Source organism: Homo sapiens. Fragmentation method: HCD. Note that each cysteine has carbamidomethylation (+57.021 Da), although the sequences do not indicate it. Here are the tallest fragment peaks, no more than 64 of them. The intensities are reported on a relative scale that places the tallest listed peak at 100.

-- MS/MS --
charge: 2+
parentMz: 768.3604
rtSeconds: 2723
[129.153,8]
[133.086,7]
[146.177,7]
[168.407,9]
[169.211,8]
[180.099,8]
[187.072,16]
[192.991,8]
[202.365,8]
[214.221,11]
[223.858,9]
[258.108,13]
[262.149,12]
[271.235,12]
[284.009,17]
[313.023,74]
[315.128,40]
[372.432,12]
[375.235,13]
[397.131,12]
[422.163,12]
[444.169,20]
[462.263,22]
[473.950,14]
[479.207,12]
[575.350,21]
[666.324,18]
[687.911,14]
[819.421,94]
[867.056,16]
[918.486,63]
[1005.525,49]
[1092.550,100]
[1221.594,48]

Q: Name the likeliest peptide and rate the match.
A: ADQESSVEDLSLSR
Probability correct: 99%

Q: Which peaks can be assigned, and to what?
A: 187.072 b_2+, 258.108 int QE, 262.149 y_2+, 315.128 b_3+, 375.235 y_3+, 444.169 b_4+, 462.263 y_4+, 575.350 y_5+, 666.324 y_12-H2O++, 819.421 y_7+, 918.486 y_8+, 1005.525 y_9+, 1092.550 y_10+, 1221.594 y_11+

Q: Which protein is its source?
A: Serine/threonine-protein kinase ULK4 (ULK4, Q96C45), residues 287 to 300.

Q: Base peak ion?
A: The peak at m/z 1092.550 comes from y_10+, that is, the last 10 residues (SSVEDLSLSR), charge 1+.

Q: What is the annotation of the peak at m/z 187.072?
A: The peak at m/z 187.072 belongs to b_2+, i.e. the first 2 residues (AD), charge 1+.

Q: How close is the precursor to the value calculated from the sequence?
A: By calculation the m/z is 768.3628, which means an error of -3.2 ppm.